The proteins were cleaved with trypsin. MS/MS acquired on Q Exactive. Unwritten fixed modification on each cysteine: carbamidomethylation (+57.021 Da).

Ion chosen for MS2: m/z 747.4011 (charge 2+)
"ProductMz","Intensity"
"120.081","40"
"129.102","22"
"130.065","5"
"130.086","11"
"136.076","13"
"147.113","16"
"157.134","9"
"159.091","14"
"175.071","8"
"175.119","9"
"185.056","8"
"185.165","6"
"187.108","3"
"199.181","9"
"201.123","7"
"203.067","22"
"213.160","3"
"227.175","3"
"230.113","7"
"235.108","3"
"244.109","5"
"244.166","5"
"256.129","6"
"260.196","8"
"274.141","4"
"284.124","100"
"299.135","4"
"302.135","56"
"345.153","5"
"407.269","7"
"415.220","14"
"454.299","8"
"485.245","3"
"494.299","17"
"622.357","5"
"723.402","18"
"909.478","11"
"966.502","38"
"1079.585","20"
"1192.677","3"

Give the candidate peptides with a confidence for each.
* DSVILGWTQSFLK [confident, 99%]

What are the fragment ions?
m/z 147.11: y1
m/z 260.20: y2
m/z 407.27: y3
m/z 494.30: y4
m/z 622.36: y5
m/z 723.40: y6
m/z 909.48: y7
m/z 966.50: y8
m/z 1079.59: y9
m/z 1192.68: y10
m/z 203.07: b2
m/z 302.14: b3
m/z 415.22: b4
m/z 129.10: y1-H2O
m/z 130.09: y1-NH3
m/z 185.06: b2-H2O
m/z 284.12: b3-H2O
m/z 175.07: a2
m/z 274.14: a3
m/z 185.17: int(VI-CO)
m/z 187.11: int(SV)
m/z 199.18: int(IL-CO)
m/z 213.16: int(VI)
m/z 227.18: int(IL)
m/z 230.11: int(TQ)
m/z 235.11: int(SF)
m/z 244.11: int(GW)
m/z 345.15: int(GWT)
m/z 120.08: Imm-F
m/z 159.09: Imm-W